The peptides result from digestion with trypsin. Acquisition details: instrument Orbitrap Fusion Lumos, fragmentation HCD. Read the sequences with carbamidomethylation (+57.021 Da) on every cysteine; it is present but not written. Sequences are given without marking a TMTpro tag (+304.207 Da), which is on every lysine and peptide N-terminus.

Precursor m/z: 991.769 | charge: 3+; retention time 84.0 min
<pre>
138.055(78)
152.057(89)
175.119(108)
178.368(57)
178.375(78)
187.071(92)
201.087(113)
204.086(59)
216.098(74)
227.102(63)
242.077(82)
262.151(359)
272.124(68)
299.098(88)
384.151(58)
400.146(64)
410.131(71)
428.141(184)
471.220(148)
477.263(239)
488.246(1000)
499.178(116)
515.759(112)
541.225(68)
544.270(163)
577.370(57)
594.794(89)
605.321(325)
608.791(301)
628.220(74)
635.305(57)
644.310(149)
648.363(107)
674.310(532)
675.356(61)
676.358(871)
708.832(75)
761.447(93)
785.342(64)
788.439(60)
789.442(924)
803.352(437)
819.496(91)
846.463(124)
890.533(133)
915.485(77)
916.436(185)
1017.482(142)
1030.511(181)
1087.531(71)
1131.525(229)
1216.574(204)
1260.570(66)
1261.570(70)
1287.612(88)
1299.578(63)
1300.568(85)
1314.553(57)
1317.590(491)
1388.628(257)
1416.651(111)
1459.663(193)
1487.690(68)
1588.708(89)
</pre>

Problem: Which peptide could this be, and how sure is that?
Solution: {"GDQALGS[+79.9663]DGEAEAAGENTIEGEPESR": 0.99}

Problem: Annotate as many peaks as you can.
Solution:
175.119 y1 +R
262.151 y2 +S
488.246 y4 +PE
674.310 y6 +GE
803.352 y7 +E
916.436 y8 +I
1017.482 y9 +T
1131.525 y10 +N
1260.570 y11 +E
1317.590 y12 +G
1388.628 y13 +A
1459.663 y14 +A
1588.708 y15 +E
477.263 b2 +GD
605.321 b3 +Q
676.358 b4 +A
789.442 b5 +L
846.463 b6 +G
1314.553 b10
471.220 y4-NH3
785.342 y7-H2O
1299.578 y12-H2O
1300.568 y12-NH3
915.485 b7-H3PO4
1030.511 b8-H3PO4
1087.531 b9-H3PO4
1216.574 b10-H3PO4
1287.612 b11-H3PO4
1416.651 b12-H3PO4
1487.690 b13-H3PO4
648.363 a4
761.447 a5
187.071 internal-GE
201.087 internal-EA
216.098 internal-NT
227.102 internal-EP
272.124 internal-AEA
1261.570 y11 isotope

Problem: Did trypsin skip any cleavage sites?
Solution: It has none.

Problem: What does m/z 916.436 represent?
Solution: The peak at m/z 916.436 comes from y8, that is, the last 8 residues (IEGEPESR), charge 1+.